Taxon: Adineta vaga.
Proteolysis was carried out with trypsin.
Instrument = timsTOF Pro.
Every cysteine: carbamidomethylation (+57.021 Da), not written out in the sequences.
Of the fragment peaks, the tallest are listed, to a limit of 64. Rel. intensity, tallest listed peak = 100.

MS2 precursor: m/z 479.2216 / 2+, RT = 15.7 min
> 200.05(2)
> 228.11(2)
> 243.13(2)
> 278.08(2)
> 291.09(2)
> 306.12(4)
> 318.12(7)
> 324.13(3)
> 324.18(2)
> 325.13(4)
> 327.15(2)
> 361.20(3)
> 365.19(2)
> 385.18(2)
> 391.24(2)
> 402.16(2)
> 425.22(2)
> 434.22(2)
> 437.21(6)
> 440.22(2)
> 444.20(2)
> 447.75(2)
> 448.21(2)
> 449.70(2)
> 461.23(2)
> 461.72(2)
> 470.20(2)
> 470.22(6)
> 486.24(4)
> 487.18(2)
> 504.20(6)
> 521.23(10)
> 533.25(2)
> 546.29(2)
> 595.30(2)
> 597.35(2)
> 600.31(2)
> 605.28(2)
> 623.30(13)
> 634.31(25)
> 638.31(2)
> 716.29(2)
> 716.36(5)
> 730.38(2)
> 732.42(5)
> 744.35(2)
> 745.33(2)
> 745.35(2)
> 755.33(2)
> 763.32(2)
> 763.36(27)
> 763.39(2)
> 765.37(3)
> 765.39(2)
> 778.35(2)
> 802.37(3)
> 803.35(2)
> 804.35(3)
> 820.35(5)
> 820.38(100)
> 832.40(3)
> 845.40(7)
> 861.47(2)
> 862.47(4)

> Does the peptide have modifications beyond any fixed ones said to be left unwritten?
None.

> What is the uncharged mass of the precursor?
956.429 Da, where the mass equals 2 times (m/z − 1.00728).

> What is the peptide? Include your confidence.
- HGELWCR, 99%

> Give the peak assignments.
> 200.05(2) ?
> 228.11(2) ?
> 243.13(2) internal EL
> 278.08(2) ?
> 291.09(2) ?
> 306.12(4) b3-H2O
> 318.12(7) y2-NH3
> 324.13(3) b3
> 324.18(2) ?
> 325.13(4) ?
> 327.15(2) ?
> 361.20(3) ?
> 365.19(2) ?
> 385.18(2) ?
> 391.24(2) ?
> 402.16(2) ?
> 425.22(2) ?
> 434.22(2) ?
> 437.21(6) b4
> 440.22(2) ?
> 444.20(2) ?
> 447.75(2) ?
> 448.21(2) ?
> 449.70(2) ?
> 461.23(2) ?
> 461.72(2) ?
> 470.20(2) ?
> 470.22(6) parent-H2O++
> 486.24(4) internal GELW
> 487.18(2) ?
> 504.20(6) y3-NH3
> 521.23(10) y3
> 533.25(2) ?
> 546.29(2) ?
> 595.30(2) a5
> 597.35(2) ?
> 600.31(2) ?
> 605.28(2) b5-H2O
> 623.30(13) b5
> 634.31(25) y4
> 638.31(2) ?
> 716.29(2) ?
> 716.36(5) ?
> 730.38(2) ?
> 732.42(5) ?
> 744.35(2) ?
> 745.33(2) ?
> 745.35(2) y5-H2O
> 755.33(2) ?
> 763.32(2) ?
> 763.36(27) y5
> 763.39(2) ?
> 765.37(3) ?
> 765.39(2) ?
> 778.35(2) ?
> 802.37(3) y6-H2O
> 803.35(2) y6-NH3
> 804.35(3) ?
> 820.35(5) ?
> 820.38(100) y6
> 832.40(3) ?
> 845.40(7) ?
> 861.47(2) ?
> 862.47(4) ?

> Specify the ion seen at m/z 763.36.
Identity of m/z 763.36: y5 - the last 5 residues (ELWCR), charge 1+.